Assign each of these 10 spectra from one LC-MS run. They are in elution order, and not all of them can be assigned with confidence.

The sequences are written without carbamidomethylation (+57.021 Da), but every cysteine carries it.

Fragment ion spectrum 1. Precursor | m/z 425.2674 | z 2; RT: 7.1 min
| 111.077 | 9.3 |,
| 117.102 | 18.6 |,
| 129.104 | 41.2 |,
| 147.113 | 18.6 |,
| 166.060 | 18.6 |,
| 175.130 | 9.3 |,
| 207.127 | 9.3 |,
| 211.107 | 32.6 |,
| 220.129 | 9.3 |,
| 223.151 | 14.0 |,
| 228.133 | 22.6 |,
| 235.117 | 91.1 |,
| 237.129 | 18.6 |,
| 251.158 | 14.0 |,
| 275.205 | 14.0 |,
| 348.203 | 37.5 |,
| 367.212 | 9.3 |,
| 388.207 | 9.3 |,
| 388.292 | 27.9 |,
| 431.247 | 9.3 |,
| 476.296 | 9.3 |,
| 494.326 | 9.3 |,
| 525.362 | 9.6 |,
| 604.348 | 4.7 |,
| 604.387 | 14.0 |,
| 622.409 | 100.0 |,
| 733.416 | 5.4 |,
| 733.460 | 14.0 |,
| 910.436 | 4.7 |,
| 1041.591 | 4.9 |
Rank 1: VQPHLKK, probability 0.75
Labelled peaks: y5 (622.41), y1-18 (129.10), internal-PHL (348.20), b2-17 (211.11), y3 (388.29), b2 (228.13), y1 (147.11), y2 (275.21), internal-PHLK (476.30)

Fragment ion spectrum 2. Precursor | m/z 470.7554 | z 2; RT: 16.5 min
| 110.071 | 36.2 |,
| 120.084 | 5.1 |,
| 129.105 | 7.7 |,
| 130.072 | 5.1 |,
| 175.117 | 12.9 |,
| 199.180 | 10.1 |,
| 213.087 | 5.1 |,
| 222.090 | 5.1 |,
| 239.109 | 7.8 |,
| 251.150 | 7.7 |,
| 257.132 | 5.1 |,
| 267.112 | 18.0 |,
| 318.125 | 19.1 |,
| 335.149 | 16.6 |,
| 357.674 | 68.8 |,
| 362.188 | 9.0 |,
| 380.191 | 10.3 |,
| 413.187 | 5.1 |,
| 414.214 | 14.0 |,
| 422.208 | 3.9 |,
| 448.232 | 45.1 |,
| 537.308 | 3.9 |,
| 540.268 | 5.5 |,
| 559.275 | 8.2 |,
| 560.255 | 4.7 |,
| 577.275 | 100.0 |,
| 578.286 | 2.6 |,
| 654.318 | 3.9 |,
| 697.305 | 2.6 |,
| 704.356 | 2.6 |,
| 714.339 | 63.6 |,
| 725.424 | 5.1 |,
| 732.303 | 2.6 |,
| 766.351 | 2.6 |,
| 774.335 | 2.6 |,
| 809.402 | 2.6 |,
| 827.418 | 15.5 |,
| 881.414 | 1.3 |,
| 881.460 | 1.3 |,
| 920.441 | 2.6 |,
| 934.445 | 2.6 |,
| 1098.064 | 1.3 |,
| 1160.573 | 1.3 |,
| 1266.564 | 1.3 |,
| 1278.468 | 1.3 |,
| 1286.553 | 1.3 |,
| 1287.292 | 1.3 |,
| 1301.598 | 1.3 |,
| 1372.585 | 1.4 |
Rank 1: LLHECLR, probability 0.85
Labelled peaks: y4 (577.28), y5^2+ (357.67), y5 (714.34), y3 (448.23), Imm-H (110.07), y6 (827.42), y6^2+ (414.21), y1 (175.12), internal-LHE (380.19), a2 (199.18), y4-18 (559.28), internal-LH (251.15), y4-17 (560.26), y5-17 (697.31), y6-18 (809.40)

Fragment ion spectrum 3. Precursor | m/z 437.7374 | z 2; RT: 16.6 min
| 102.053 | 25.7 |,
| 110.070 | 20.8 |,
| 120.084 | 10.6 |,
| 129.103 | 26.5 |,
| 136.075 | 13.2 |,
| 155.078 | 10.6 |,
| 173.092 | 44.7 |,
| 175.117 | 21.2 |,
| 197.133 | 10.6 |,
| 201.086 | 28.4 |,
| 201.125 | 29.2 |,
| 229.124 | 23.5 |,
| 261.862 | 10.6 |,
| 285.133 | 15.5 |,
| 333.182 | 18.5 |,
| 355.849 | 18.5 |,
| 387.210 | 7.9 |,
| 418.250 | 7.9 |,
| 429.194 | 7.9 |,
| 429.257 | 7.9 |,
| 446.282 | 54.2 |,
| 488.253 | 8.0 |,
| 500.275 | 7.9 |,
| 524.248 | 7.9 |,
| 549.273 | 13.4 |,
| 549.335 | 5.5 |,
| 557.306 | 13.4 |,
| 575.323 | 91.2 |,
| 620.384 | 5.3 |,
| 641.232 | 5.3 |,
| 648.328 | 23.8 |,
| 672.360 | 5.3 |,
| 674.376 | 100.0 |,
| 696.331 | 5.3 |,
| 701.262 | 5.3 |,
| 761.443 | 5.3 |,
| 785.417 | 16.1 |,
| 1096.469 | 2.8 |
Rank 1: AEVELSAR, probability 0.70
Labelled peaks: y6 (674.38), y5 (575.32), a2 (173.09), b2 (201.09), Imm-E (102.05), y2-17 (229.12), y1 (175.12), y3 (333.18), y7-18 (785.42), y5-18 (557.31), b4 (429.19)

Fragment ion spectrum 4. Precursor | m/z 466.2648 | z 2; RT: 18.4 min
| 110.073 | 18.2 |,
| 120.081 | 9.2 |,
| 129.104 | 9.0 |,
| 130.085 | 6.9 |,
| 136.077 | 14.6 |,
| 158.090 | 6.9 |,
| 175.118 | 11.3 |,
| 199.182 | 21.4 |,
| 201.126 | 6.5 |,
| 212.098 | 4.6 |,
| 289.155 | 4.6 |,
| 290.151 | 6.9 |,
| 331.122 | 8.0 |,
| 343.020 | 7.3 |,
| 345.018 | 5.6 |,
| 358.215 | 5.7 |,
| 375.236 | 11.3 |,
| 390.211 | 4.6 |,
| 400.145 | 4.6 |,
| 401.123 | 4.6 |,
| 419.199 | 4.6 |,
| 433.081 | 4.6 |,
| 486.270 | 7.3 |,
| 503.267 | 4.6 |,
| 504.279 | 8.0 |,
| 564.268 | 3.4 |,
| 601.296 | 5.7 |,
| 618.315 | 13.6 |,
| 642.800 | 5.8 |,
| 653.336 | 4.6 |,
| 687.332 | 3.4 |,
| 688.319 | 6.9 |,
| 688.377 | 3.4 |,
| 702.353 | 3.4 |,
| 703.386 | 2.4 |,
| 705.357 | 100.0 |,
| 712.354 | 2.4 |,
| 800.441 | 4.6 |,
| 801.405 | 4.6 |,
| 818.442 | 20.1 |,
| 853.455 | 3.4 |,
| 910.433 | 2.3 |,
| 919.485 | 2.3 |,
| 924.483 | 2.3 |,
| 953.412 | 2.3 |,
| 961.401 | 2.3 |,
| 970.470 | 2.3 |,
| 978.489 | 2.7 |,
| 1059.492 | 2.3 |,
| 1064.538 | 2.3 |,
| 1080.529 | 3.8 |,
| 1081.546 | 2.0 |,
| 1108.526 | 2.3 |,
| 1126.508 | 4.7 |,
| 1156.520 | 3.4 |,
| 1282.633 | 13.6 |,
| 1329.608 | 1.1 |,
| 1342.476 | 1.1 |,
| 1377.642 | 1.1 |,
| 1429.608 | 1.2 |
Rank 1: LISNESLR, probability 0.99
Labelled peaks: y6 (705.36), a2 (199.18), y7 (818.44), y5 (618.32), y1 (175.12), y3 (375.24), y4 (504.28), y4-18 (486.27), y6-17 (688.32), y1-17 (158.09), internal-IS (201.13), y3-17 (358.22), y5-17 (601.30), y7-17 (801.41), y7-18 (800.44), y6-18 (687.33)

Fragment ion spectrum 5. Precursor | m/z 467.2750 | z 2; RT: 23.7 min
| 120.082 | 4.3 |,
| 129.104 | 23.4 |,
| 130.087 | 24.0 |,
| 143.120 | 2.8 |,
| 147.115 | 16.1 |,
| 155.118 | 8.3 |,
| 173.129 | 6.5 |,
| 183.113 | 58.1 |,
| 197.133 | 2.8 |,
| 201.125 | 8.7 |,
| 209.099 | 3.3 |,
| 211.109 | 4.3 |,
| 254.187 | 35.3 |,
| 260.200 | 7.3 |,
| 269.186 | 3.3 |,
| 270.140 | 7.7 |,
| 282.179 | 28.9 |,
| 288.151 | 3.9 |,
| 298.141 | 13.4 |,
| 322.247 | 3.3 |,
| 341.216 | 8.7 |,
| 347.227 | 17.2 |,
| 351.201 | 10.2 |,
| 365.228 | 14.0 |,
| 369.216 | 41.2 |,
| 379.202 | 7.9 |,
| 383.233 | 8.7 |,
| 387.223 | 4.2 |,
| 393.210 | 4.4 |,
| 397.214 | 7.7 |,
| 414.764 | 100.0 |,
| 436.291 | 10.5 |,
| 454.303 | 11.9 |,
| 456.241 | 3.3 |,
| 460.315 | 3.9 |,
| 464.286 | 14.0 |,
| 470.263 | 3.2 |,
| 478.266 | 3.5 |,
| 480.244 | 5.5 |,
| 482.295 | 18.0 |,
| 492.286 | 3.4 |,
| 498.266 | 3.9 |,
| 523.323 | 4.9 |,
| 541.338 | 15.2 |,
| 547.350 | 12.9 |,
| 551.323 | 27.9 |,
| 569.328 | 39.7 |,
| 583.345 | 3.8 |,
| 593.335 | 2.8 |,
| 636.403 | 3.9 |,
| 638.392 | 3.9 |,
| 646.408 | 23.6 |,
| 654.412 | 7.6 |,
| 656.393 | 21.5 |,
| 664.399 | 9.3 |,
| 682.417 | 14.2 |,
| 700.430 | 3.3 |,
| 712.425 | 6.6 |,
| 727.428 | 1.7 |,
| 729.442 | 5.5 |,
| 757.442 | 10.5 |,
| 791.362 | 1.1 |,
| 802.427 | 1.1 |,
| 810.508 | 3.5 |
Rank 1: LLNELFGK, probability 0.40
Labelled peaks: y1-17 (130.09), y1 (147.12), y4 (464.29), y3 (351.20), b3 (341.22), Imm-F (120.08), b5 (583.35), b4 (470.26), y5 (593.34)

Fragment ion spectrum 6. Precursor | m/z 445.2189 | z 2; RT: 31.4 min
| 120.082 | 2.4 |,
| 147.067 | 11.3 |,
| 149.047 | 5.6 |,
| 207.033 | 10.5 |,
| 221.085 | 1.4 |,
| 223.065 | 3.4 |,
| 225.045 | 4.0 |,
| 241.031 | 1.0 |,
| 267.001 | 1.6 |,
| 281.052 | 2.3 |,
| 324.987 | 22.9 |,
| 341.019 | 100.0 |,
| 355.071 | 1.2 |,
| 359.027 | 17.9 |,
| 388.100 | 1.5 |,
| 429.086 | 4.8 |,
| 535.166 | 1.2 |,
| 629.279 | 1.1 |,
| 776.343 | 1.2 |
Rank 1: unknown

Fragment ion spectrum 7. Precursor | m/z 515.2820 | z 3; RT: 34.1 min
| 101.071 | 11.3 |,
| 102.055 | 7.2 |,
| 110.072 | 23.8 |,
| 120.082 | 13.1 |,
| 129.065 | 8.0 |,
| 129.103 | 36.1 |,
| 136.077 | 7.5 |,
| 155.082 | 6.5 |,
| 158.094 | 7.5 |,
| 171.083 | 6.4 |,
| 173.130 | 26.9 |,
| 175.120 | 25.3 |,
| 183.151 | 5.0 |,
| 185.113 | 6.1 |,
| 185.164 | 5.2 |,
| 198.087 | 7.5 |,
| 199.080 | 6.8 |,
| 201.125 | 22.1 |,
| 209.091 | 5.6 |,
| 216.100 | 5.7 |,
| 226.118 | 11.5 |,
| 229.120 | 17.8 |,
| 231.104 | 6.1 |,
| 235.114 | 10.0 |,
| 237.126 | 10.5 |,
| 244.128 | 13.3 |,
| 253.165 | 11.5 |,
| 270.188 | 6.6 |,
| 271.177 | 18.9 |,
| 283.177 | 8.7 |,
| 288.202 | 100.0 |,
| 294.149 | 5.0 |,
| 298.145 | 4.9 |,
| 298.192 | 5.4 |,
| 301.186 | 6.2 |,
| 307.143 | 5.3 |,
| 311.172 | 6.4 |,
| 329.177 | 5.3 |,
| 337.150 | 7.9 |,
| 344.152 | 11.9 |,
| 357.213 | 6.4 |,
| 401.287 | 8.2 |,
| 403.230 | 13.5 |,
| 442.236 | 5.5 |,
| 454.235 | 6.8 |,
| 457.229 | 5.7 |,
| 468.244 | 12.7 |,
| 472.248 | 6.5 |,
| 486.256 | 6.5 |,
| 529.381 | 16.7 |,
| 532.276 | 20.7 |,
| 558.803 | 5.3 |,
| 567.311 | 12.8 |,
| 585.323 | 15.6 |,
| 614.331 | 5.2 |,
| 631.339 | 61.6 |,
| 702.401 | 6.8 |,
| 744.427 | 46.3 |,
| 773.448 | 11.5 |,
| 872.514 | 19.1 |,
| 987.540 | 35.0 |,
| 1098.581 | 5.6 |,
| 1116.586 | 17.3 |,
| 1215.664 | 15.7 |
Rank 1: QSLLDEGVVKHYR, probability 0.40
Labelled peaks: y8 (987.54), y1 (175.12), Imm-H (110.07), y10 (1215.66), a1 (101.07), Imm-Y (136.08), y1-17 (158.09), b2-18 (198.09), Imm-E (102.06), y5 (702.40), b3-18 (311.17), a3 (301.19), b2 (216.10), y3-18 (457.23), b3 (329.18)

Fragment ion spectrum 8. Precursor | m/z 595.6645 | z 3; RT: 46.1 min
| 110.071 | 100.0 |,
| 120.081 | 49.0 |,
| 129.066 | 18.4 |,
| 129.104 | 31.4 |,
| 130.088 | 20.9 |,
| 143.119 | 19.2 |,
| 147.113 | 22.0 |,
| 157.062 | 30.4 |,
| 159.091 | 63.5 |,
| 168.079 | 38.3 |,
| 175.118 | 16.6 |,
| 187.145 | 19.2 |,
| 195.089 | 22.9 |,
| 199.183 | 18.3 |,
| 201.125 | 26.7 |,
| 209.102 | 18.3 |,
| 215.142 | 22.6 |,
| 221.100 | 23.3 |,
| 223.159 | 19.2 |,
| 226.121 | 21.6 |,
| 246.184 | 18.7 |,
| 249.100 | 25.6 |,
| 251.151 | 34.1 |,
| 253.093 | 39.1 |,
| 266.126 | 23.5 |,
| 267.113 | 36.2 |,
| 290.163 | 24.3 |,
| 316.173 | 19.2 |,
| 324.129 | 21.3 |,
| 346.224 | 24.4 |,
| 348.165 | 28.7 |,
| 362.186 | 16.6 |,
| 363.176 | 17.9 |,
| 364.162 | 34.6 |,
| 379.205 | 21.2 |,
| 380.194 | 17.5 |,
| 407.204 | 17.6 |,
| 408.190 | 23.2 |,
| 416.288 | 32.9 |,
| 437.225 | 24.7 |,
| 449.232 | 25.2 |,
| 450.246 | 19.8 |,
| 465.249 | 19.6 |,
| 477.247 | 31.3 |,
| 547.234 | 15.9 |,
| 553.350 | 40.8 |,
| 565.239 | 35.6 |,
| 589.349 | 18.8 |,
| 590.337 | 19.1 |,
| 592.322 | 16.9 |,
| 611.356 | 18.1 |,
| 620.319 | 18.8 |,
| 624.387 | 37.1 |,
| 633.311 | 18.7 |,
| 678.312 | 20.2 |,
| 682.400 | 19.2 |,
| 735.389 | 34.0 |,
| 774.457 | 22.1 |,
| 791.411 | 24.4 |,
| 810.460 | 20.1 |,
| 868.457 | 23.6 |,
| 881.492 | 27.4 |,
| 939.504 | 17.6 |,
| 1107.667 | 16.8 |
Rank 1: no reliable match

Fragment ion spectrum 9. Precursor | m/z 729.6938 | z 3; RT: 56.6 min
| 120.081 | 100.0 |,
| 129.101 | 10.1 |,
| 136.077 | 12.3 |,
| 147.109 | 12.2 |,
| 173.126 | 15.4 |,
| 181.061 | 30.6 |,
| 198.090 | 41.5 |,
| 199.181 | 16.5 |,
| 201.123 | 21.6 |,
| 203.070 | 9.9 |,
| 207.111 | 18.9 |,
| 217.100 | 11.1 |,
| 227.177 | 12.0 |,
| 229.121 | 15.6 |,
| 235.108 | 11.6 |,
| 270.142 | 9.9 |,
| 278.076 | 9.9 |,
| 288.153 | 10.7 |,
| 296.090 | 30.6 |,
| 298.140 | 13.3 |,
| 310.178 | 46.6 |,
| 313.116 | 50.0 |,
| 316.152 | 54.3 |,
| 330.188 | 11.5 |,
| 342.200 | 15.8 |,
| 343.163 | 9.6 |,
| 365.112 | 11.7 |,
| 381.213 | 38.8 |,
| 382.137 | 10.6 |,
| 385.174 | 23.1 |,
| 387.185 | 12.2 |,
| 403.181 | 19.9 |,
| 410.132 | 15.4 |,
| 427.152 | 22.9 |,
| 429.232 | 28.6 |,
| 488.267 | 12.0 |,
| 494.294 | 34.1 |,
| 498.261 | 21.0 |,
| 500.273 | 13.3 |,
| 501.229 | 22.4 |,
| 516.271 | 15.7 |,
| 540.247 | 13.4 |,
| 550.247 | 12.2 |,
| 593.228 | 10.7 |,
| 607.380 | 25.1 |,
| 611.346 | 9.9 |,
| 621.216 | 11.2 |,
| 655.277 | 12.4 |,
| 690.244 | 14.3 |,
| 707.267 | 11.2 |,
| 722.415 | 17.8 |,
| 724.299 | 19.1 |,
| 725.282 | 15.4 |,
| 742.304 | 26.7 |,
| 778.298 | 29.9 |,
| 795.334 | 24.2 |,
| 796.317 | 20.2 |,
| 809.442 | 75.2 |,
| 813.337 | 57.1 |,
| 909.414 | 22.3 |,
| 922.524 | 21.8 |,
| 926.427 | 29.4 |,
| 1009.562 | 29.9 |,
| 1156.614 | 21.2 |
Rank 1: LSDANYQQVDLERELEHK, probability 0.40
Labelled peaks: b3 (316.15), b5 (501.23), b2 (201.12), y3^2+ (207.11), a2 (173.13), b3-18 (298.14), Imm-Y (136.08), b4 (387.19), a3 (288.15), y1-18 (129.10)

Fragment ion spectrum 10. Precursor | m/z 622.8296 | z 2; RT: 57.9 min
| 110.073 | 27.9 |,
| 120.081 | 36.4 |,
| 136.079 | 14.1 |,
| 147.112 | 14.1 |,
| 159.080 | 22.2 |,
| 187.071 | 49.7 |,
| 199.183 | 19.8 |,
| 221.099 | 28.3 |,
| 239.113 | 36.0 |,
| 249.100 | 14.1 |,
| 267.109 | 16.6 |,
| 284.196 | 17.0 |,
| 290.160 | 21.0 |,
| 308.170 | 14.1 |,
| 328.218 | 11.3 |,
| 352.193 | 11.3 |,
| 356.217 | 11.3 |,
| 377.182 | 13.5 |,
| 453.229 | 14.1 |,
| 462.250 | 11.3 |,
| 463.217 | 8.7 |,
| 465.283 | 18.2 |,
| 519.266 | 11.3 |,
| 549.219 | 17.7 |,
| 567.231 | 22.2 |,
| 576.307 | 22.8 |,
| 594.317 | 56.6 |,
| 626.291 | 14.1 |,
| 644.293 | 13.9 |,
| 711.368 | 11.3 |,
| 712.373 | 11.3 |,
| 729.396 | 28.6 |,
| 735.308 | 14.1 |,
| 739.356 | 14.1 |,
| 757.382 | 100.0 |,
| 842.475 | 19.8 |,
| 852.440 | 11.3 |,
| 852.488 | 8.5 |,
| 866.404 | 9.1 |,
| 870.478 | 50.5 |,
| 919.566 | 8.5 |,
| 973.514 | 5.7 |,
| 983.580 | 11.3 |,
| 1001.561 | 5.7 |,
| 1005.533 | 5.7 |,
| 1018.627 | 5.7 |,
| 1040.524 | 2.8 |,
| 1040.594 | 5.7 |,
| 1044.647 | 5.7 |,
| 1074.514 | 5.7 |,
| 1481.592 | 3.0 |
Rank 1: SRMHNIPVYK, probability 0.35
Labelled peaks: y7 (870.48), Imm-H (110.07), Imm-Y (136.08), y1 (147.11), b5 (626.29), b6 (739.36), a6 (711.37)

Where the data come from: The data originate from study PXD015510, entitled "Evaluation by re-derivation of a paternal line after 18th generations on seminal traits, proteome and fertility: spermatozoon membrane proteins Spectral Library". Organism: Oryctolagus cuniculus cuniculus. The study asks whether 18 generations of selection for daily growth in a paternal rabbit line changed seminal traits, seminal plasma and sperm proteome, and fertility, comparing two groups re-derived from vitrified embryos. This dataset is the spectral library for spermatozoon membrane proteins, built from a pool of all membrane samples. Pooled sperm membrane protein extracts resolved by 1D SDS-PAGE, 5 gel slices in-gel trypsin digested; nanoLC C18 30-min gradient on TripleTOF 5600, data-dependent acquisition for SWATH spectral library. Experimental condition: strain: paternal line R; material: spermatozoa. Enzyme: trypsin. The mass spectrometer used for acquisition was TripleTOF 5600.